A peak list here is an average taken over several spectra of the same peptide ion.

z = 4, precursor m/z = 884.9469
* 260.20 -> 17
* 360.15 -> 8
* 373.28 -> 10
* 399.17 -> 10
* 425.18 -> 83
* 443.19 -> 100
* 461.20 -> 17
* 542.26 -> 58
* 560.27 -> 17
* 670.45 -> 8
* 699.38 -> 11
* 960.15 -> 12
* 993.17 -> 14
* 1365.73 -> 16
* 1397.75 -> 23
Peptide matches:
1. Q(pyro)FTTVVADSGDIESIRHYHPQDATTNPSLLLK (probable, 90%)
Chemical formula: C156H242N42O52; Calculated monoisotopic mass: 3535.7583 Da; Intensity explained: 73%; Cleavages seen: 8 of 31
Fragment ions:
* 260.20 = y2
* 373.28 = y3
* 670.45 = y6
* 1397.75 = y13
* 699.38 = y13++
* 960.15 = y26+++
* 993.17 = y27+++
* 360.15 = b3
* 461.20 = b4
* 560.27 = b5
* 443.19 = b4-H2O
* 542.26 = b5-H2O

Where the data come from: The sample was prepared from Escherichia coli. Peptides were fragmented with HCD.